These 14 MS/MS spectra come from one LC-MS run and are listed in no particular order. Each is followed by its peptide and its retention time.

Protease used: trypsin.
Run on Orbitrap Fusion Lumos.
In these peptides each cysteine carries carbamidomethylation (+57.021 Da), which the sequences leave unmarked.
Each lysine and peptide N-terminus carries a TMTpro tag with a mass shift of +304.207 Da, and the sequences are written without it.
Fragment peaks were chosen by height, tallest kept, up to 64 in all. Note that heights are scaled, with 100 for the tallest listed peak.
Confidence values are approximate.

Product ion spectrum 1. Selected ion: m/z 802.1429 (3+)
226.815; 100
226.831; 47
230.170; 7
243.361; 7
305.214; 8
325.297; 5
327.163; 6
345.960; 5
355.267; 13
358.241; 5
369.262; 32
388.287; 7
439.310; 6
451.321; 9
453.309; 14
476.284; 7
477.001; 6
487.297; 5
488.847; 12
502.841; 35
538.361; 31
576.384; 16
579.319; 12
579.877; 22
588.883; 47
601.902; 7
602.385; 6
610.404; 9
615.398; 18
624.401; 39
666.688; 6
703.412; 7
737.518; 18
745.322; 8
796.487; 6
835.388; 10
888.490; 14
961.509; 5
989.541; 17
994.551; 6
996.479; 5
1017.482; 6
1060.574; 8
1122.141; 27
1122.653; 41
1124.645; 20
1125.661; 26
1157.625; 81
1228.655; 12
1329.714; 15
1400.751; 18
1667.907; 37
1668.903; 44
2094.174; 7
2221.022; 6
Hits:
#1 KPAVATAPATGQVQSLTR - secure, 99%
Ion assignments: whole tag 305.214, b_1++ 369.262, b_3++ 453.309, y_4 476.284, b_4++ 502.841, b_5++ 538.361, y_11++ 579.319, b_6-H2O++ 579.877, b_6++ 588.883, b_7-H2O++ 615.398, b_7++ 624.401, y_6 703.412, b_1 737.518, y_8 888.490, y_9 989.541, y_10 1060.574, y_11 1157.625, y_12 1228.655, y_13 1329.714, y_14 1400.751, y_17 1667.907, y_17 isotope 1668.903
Recorded at 54.2 min

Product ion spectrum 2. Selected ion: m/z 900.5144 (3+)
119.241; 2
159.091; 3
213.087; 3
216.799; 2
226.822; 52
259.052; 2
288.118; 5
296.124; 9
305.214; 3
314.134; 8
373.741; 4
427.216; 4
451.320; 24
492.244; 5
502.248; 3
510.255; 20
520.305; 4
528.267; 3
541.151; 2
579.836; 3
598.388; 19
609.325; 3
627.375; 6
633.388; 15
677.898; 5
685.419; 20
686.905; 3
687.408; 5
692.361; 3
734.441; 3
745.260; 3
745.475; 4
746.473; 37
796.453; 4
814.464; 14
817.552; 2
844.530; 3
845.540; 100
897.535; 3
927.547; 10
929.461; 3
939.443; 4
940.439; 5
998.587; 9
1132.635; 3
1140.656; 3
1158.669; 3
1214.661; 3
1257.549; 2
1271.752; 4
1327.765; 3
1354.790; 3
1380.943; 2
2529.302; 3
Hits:
#1 NTLIVPDTLTLSEALESFK - secure, 99%
Ion assignments: PD internal 213.087, SEA internal 288.118, PDT-H2O internal 296.124, whole tag 305.214, PDT internal 314.134, PDTL internal 427.216, y_1 451.320, b_2 520.305, PDTLT internal 528.267, y_2 598.388, b_3 633.388, y_3 685.419, b_4 746.473, y_4-H2O 796.453, y_4 814.464, a_5 817.552, b_5 845.540, y_5 927.547, y_6 998.587, y_18-NH3++ 1132.635, b_8-H2O 1140.656, b_8 1158.669, y_8 1214.661, b_9 1271.752, b_10-H2O 1354.790
Recorded at 94.4 min

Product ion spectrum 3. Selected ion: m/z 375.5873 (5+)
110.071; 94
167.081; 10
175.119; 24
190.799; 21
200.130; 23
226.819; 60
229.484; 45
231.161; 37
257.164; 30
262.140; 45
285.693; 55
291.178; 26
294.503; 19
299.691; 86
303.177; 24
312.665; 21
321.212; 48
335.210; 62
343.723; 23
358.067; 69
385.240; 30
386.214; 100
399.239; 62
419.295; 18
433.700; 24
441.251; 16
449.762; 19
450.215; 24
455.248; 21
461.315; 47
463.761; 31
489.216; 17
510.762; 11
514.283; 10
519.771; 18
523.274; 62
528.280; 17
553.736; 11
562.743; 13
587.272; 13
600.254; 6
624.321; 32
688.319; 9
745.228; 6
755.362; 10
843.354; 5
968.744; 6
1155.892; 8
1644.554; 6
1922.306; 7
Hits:
#1 RHAQEEMTHM[+15.9949]QR - secure, 99%
Ion assignments: imm. H 110.071, y_1 175.119, b_2+++ 200.130, b_1++ 231.161, b_2-NH3++ 291.178, b_2++ 299.691, y_2 303.177, b_3++ 335.210, y_3-CH4SO 386.214, b_4++ 399.239, y_3 450.215, b_5-NH3++ 455.248, b_1 461.315, b_5++ 463.761, b_6-NH3++ 519.771, y_4-CH4SO 523.274, b_6++ 528.280, y_4 587.272, y_5-CH4SO 624.321, y_5 688.319, y_6-CH4SO 755.362
Recorded at 19.3 min

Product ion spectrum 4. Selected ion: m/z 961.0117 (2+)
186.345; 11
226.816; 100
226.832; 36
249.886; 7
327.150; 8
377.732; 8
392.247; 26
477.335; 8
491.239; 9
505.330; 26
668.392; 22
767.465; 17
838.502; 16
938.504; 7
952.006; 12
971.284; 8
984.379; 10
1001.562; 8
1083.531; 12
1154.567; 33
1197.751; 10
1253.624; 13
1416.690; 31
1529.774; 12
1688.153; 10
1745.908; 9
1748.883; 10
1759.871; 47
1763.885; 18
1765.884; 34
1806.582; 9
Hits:
#1 SIYVAYTGGTIGMQR - secure, 99%
Ion assignments: b_1 392.247, a_2 477.335, y_4 491.239, b_2 505.330, b_3 668.392, b_4 767.465, b_5 838.502, precursor-H2O++ 952.006, b_6 1001.562, y_10 1083.531, y_11 1154.567, y_12 1253.624, y_13 1416.690, y_14 1529.774
Recorded at 69.4 min

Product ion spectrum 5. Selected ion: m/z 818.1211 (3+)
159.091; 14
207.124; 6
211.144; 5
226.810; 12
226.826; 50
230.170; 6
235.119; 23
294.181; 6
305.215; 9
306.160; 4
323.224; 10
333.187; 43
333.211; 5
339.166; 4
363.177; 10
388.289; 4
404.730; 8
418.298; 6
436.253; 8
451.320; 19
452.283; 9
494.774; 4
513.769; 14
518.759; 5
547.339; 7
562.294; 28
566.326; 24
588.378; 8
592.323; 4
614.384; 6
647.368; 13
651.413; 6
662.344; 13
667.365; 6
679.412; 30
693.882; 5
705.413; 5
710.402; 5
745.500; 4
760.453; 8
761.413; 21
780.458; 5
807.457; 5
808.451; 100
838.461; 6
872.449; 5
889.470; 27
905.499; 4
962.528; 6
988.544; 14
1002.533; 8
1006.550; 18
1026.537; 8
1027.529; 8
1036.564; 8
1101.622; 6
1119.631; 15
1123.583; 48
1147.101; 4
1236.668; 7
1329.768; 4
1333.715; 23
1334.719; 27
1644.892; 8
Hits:
#1 FNLEPTLPLPHQVITDGTR - secure, 99%
Ion assignments: PH-CO internal 207.124, LP internal 211.144, PH internal 235.119, whole tag 305.215, y_3 333.187, PHQ internal 363.177, b_1 452.283, y_9++ 513.769, y_10++ 562.294, b_2 566.326, a_3 651.413, y_6 662.344, y_12++ 667.365, b_3 679.412, y_7 761.413, a_4 780.458, b_4 808.451, y_8-NH3 872.449, y_8 889.470, b_5 905.499, b_6-H2O 988.544, b_6 1006.550, y_9 1026.537, b_7-H2O 1101.622, b_7 1119.631, y_10 1123.583, y_11 1236.668, b_9 1329.768, y_12 1333.715, y_12 isotope 1334.719, y_15 1644.892
Recorded at 82.6 min

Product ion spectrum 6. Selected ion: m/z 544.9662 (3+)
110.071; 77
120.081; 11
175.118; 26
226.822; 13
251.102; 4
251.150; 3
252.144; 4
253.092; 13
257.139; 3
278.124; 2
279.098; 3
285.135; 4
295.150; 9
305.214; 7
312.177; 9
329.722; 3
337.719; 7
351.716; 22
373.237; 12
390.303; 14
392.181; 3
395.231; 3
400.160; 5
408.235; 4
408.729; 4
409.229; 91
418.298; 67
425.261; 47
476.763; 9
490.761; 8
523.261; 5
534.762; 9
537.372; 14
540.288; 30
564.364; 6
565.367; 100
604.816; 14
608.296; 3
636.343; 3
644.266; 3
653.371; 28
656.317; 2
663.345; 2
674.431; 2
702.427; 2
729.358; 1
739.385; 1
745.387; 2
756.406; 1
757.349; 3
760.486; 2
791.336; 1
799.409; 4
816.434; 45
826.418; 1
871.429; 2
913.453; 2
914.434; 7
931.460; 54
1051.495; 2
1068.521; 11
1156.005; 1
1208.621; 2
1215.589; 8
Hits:
#1 LFHDYLDLHR - secure, 99%
Ion assignments: imm. H 110.071, imm. F 120.081, y_1 175.118, DY-CO internal 251.102, LH internal 251.150, HD internal 253.092, FH-CO internal 257.139, DY internal 279.098, FH internal 285.135, y_2-NH3 295.150, whole tag 305.214, y_2 312.177, b_3++ 351.716, a_1 390.303, DYL internal 392.181, FHD internal 400.160, y_3-NH3 408.235, b_4++ 409.229, b_1 418.298, y_3 425.261, b_5++ 490.761, y_4-NH3 523.261, y_8++ 534.762, a_2 537.372, y_4 540.288, b_2 565.367, b_7++ 604.816, y_9++ 608.296, y_5-NH3 636.343, y_5 653.371, a_3 674.431, b_3 702.427, y_6-NH3 799.409, y_6 816.434, y_7-H2O 913.453, y_7-NH3 914.434, y_7 931.460, y_8-NH3 1051.495, y_8 1068.521, b_7 1208.621, y_9 1215.589
Recorded at 68.5 min

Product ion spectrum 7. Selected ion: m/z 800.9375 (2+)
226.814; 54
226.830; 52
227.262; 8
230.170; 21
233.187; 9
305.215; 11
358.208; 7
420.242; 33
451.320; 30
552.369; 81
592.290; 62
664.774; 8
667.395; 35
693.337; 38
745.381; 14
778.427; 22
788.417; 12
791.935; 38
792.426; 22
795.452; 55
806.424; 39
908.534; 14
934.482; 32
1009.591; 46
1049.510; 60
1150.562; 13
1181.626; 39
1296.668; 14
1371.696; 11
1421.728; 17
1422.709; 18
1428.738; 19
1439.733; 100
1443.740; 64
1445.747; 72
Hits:
#1 DGDTIQDTK - secure, 99%
Ion assignments: whole tag 305.215, b_1 420.242, y_1 451.320, y_2 552.369, b_3 592.290, y_3 667.395, b_4 693.337, y_4-NH3 778.427, b_5-H2O 788.417, precursor-H2O++ 791.935, precursor-NH3++ 792.426, y_4 795.452, b_5 806.424, y_5 908.534, b_6 934.482, y_6 1009.591, b_7 1049.510, b_8 1150.562, y_8 1181.626
Recorded at 42.4 min

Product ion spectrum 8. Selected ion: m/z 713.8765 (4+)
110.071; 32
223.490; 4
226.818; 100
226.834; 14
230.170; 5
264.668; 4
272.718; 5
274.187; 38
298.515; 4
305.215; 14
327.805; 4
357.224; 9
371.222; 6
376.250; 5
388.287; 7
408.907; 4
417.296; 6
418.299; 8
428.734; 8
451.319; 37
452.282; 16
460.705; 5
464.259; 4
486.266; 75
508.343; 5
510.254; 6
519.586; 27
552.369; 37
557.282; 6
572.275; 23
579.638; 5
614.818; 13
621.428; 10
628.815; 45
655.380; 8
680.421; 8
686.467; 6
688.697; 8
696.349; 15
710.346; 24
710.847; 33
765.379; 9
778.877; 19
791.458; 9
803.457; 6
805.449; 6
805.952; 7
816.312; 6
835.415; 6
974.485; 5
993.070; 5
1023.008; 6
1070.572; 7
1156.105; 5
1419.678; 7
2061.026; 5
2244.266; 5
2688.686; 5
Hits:
#1 IWHDGDDLYHIIFDQQTK - secure, 99%
Ion assignments: imm. H 110.071, whole tag 305.215, b_3++ 371.222, b_1 418.299, b_4++ 428.734, y_1 451.319, b_10+++ 519.586, y_2 552.369, b_11+++ 557.282, b_7++ 572.275, b_8++ 628.815, y_3 680.421, b_9++ 710.346, b_9++ isotope 710.847, b_10++ 778.877, y_4-NH3 791.458, b_11++ 835.415, b_14++ 1023.008, y_6 1070.572, b_9 1419.678
Recorded at 86.2 min

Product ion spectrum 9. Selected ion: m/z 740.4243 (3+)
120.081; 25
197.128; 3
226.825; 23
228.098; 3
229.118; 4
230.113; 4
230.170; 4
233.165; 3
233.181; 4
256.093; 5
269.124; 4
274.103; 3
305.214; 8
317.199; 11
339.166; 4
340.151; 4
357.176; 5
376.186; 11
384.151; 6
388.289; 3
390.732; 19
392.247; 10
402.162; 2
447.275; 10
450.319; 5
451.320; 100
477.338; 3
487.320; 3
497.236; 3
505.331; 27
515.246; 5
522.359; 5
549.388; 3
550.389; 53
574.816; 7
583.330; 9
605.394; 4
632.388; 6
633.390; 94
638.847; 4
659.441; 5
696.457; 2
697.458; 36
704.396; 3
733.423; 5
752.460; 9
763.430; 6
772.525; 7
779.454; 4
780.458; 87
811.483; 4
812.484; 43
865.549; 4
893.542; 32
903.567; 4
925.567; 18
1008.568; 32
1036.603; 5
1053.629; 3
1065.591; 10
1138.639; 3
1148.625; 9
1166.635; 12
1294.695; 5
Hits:
#1 SLQFLDGTQLDFVK - secure, 99%
Ion assignments: imm. F 120.081, LD internal 229.118, TQ internal 230.113, DGT-H2O internal 256.093, DGT internal 274.103, whole tag 305.214, QLD internal 357.176, FLD internal 376.186, b_1 392.247, DGTQ internal 402.162, y_1 451.320, a_2 477.338, b_2-H2O 487.320, b_2 505.331, y_2 550.389, a_3 605.394, b_3 633.390, y_3 697.458, a_4 752.460, b_4-NH3 763.430, b_4 780.458, y_4 812.484, a_5 865.549, b_5 893.542, y_5 925.567, b_6 1008.568, y_6-NH3 1036.603, y_6 1053.629, b_7 1065.591, a_8 1138.639, b_8-H2O 1148.625, b_8 1166.635, b_9 1294.695
Recorded at 87.7 min

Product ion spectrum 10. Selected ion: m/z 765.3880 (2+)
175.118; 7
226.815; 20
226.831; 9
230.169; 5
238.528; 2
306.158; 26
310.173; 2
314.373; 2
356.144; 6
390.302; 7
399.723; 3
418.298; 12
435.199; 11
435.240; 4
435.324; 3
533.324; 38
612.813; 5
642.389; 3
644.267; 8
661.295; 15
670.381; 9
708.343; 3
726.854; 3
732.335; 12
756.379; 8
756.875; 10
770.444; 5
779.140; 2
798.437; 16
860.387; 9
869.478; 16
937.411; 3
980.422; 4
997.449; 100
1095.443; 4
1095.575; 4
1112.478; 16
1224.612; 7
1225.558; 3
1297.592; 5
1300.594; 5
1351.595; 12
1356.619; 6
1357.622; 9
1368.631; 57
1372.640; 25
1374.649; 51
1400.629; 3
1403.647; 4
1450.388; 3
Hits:
#1 LDHQAPEEMR - secure, 99%
Ion assignments: y_1 175.118, y_2 306.158, PEE internal 356.144, a_1 390.302, b_1 418.298, y_3 435.199, b_5++ 435.240, b_2 533.324, b_8++ 612.813, a_3 642.389, y_5-NH3 644.267, y_5 661.295, b_3 670.381, y_6 732.335, precursor-H2O++ 756.379, precursor-NH3++ 756.875, a_4 770.444, b_4 798.437, y_7 860.387, b_5 869.478, y_8-NH3 980.422, y_8 997.449, y_9-NH3 1095.443, b_7 1095.575, y_9 1112.478, b_8 1224.612
Recorded at 39.0 min

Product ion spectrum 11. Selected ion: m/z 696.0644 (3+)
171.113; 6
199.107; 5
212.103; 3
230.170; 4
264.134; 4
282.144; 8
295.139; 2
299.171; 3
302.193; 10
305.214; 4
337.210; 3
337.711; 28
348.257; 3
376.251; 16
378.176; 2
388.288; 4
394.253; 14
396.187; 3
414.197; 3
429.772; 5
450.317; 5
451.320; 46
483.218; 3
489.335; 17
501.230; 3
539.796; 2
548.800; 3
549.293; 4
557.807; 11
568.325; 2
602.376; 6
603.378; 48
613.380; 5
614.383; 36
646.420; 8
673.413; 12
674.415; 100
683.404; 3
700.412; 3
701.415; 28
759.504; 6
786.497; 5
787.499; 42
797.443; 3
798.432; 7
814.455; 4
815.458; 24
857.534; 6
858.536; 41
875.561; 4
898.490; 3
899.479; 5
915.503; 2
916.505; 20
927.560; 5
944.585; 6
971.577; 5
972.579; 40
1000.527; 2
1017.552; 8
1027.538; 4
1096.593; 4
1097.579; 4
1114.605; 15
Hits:
#1 AINALANPTTNSYK - secure, 99%
Ion assignments: PT-CO internal 171.113, PT internal 199.107, NP internal 212.103, INA internal 299.171, whole tag 305.214, a_1 348.257, b_1 376.251, NPTT internal 414.197, y_1 451.320, b_2 489.335, PTTNS internal 501.230, y_7-H2O++ 548.800, y_7-NH3++ 549.293, y_7++ 557.807, b_3 603.378, y_2 614.383, a_4 646.420, b_4 674.415, y_3-H2O 683.404, y_3 701.415, a_5 759.504, b_5 787.499, y_4-H2O 797.443, y_4-NH3 798.432, y_4 815.458, b_6 858.536, y_5-H2O 898.490, y_5-NH3 899.479, y_5 916.505, a_7 944.585, b_7 972.579, y_6-NH3 1000.527, y_6 1017.552, y_7-H2O 1096.593, y_7-NH3 1097.579, y_7 1114.605
Recorded at 64.5 min

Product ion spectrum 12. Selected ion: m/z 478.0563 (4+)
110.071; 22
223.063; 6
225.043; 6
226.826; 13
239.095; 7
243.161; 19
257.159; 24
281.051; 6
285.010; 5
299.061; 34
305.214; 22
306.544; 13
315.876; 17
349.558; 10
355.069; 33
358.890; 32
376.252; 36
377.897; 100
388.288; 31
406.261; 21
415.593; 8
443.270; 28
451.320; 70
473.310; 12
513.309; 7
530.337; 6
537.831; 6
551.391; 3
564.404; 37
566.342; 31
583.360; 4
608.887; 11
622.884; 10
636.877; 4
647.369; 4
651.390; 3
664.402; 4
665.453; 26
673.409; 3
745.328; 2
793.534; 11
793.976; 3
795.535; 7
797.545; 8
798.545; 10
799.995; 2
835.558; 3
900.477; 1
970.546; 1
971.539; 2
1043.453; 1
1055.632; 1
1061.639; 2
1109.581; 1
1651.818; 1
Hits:
#1 AHKEGLTLK - secure, 99%
Ion assignments: imm. H 110.071, b_2++ 257.159, whole tag 305.214, b_3+++ 315.876, b_4+++ 358.890, b_1 376.252, b_5+++ 377.897, b_6+++ 415.593, y_1 451.320, b_3++ 473.310, b_2 513.309, b_4++ 537.831, y_2 564.404, b_5++ 566.342, b_6++ 622.884, b_7-H2O++ 664.402, y_3 665.453, b_7++ 673.409, y_5 835.558
Recorded at 49.7 min

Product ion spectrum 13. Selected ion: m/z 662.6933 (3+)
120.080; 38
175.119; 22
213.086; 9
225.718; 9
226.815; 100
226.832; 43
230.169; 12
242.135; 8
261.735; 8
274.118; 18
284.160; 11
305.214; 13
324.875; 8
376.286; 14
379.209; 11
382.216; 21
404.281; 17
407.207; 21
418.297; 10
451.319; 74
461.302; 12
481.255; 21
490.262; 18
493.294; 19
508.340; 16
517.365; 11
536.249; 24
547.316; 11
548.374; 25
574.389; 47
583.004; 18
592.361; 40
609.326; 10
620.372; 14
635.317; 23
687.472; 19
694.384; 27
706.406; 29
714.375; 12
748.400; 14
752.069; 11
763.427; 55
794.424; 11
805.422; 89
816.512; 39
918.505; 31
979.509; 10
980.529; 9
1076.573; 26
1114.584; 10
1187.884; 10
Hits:
#1 TSVNGFSALGLVEMTR - secure, 99%
Ion assignments: imm. F 120.080, y_1 175.119, whole tag 305.214, y_3 407.207, b_2 493.294, y_4 536.249, b_3 592.361, y_5 635.317, b_4 706.406, y_6 748.400, b_5 763.427, y_7 805.422, y_8 918.505, b_7-H2O 979.509, y_10 1076.573
Recorded at 85.9 min

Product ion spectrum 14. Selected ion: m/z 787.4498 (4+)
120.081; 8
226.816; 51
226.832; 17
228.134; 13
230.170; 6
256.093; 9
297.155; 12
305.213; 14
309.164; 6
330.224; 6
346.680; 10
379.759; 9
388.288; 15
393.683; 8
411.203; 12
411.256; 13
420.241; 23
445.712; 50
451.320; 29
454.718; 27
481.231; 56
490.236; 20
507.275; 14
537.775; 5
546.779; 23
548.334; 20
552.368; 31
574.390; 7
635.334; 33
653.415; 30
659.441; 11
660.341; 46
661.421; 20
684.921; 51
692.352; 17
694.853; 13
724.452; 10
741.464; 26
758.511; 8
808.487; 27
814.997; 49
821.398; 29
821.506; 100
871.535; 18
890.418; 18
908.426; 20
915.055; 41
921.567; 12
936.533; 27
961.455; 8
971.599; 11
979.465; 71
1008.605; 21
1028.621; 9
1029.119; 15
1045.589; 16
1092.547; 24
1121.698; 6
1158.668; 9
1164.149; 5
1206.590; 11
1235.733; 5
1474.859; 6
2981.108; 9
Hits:
#1 NSQGESALNLSLFLKDPATTK - secure, 99%
Ion assignments: imm. F 120.081, whole tag 305.213, y_5++ 411.256, y_1 451.320, y_2 552.368, y_3 653.415, LKD internal 661.421, y_7++ 684.921, y_4 724.452, y_8++ 741.464, FLKD internal 808.487, y_9++ 814.997, y_5 821.506, y_10++ 871.535, b_6-NH3 890.418, y_11++ 915.055, y_6 936.533, b_7-NH3 961.455, y_12++ 971.599, y_13++ 1028.621, y_13++ isotope 1029.119
Recorded at 85.7 min